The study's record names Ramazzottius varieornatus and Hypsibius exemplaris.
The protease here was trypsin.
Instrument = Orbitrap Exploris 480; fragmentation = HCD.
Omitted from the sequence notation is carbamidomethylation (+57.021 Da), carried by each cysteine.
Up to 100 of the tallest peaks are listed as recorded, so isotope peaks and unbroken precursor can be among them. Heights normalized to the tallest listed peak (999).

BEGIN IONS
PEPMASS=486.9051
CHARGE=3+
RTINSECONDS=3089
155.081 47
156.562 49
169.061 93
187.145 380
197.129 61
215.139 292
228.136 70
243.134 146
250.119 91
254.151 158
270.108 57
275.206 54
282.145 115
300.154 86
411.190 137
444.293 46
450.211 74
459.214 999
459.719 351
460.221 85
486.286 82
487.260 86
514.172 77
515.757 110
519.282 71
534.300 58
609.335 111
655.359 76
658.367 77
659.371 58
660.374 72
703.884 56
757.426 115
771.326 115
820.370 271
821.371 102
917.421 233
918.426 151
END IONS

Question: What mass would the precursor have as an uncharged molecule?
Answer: The neutral mass is 1457.693 Da, from (m/z − 1.00728) × 3.

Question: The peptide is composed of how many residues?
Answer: 13 residues long.

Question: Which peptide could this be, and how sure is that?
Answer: EGLELPGDEDEKK (99%)

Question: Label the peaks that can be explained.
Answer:
- 275.206: y2
- 519.282: y4
- 820.370: y7
- 917.421: y8
- 459.214: y8 2+
- 515.757: y9 2+
- 300.154: b3
- 450.211: y8-H2O 2+
- 169.061: b2-H2O
- 282.145: b3-H2O
- 411.190: b4-H2O
- 155.081: PG internal
- 215.139: LE-CO internal
- 243.134: LE internal
- 270.108: PGD internal
- 459.719: y8 2+ isotope
- 460.221: y8 2+ 2nd isotope
- 821.371: y7 isotope
- 918.426: y8 isotope

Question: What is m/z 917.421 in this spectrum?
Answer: The ion at m/z 917.421 is y8, corresponding to the last 8 residues (PGDEDEKK), charge 1+.

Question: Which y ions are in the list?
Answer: y2, y4, y7, y8 and y9.

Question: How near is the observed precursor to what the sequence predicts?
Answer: With a calculated m/z of 486.9035, the error comes to +3.4 ppm.